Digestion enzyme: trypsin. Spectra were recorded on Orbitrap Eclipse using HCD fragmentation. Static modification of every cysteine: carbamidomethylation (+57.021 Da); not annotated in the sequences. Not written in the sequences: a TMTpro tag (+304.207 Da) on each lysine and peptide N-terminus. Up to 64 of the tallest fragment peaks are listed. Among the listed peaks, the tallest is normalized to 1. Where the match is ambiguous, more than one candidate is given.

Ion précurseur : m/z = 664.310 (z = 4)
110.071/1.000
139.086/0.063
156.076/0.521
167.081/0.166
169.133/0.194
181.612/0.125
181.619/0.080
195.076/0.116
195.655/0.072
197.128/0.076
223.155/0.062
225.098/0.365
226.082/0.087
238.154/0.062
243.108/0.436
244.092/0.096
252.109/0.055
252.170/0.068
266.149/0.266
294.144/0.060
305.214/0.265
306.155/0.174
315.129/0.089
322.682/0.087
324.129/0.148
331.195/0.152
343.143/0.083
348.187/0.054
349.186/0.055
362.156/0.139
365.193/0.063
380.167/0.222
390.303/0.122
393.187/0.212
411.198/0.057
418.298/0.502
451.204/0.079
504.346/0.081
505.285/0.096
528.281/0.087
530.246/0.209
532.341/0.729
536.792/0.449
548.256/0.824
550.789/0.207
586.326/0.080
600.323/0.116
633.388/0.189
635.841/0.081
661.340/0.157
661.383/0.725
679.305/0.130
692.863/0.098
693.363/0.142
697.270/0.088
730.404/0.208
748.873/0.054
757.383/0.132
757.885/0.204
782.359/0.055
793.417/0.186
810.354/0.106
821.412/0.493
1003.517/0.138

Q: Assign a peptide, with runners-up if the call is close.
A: LNECIS[Phospho]PVANEMNHLPAHSH
Certainty: confident

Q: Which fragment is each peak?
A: {"110.071": "imm(H)", "548.256": "y(5)", "532.341": "b(2)", "661.383": "b(3)", "156.076": "y(1)", "418.298": "b(1)", "821.412": "b(4)", "243.108": "y(2)", "225.098": "y(2)-H2O", "305.214": "intact tag", "380.167": "y(3)", "393.187": "int. PAHS", "530.246": "y(5)-H2O", "169.133": "int. PV-CO", "633.388": "a(3)", "793.417": "a(4)", "306.155": "int. PAH", "661.340": "y(6)", "362.156": "y(3)-H2O", "1003.517": "b(6)-H3PO4", "679.305": "y(12)^2", "390.303": "a(1)", "244.092": "int. NE", "315.129": "int. ANE", "226.082": "int. NE-H2O", "504.346": "a(2)", "451.204": "y(4)", "197.128": "int. PV", "365.193": "int. NHL", "252.109": "int. NH"}

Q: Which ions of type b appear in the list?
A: b1, b2, b3 and b4.